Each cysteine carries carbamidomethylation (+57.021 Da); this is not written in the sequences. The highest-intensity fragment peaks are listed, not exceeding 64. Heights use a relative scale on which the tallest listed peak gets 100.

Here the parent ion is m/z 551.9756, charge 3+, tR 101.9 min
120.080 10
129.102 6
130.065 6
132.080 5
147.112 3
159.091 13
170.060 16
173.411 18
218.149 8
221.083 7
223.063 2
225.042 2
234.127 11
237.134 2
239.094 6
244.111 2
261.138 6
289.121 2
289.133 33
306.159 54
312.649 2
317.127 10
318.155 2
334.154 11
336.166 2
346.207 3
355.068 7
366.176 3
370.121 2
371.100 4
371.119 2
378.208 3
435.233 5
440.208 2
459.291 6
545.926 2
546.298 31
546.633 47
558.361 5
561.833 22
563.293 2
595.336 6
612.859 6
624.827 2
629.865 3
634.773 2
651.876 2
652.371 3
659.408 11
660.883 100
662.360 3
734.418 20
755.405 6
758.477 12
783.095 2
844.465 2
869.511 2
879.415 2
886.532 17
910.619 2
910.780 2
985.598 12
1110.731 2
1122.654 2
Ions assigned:
- 147.112: y1 +K
- 218.149: y2 +A
- 346.207: y3 +Q
- 459.291: y4 +L
- 558.361: y5 +V
- 659.408: y6 +T
- 758.477: y7 +V
- 886.532: y8 +Q
- 985.598: y9 +V
- 1122.654: y10 +H
- 561.833: y10 2+
- 660.883: y12 2+ +PT
- 734.418: y13 2+ +F
- 334.154: b2 +WF
- 129.102: y1-H2O
- 869.511: y8-NH3
- 651.876: y12-H2O 2+
- 652.371: y12-NH3 2+
- 879.415: b7-NH3
- 440.208: b7-NH3 2+
- 306.159: a2
- 546.298: prec-NH3 3+
- 237.134: internal-HV
- 318.155: internal-PTH-H2O
- 336.166: internal-PTH
- 435.233: internal-PTHV
- 563.293: internal-PTHVQ
- 662.360: internal-PTHVQV
- 120.080: immonium F
- 159.091: immonium W
- 546.633: prec-NH3 3+ iso1
First choice: WFPTHVQVTVLQAK, probability 0.99
Mass error: +0.7 ppm | Backbone bonds with an ion: 12 of 13 | Protein: Rab11 family-interacting protein 2 (RAB11FIP2, Q7L804) | Protein's organism: Homo sapiens

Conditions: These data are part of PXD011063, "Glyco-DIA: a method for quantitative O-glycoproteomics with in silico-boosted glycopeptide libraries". The sample was prepared from Homo sapiens. The sample: material: cells; extract: tryptic digest, VVA lectin enrichment (Tn glycopeptides). Protease used: trypsin. MS/MS on Orbitrap Fusion, fragmentation by HCD.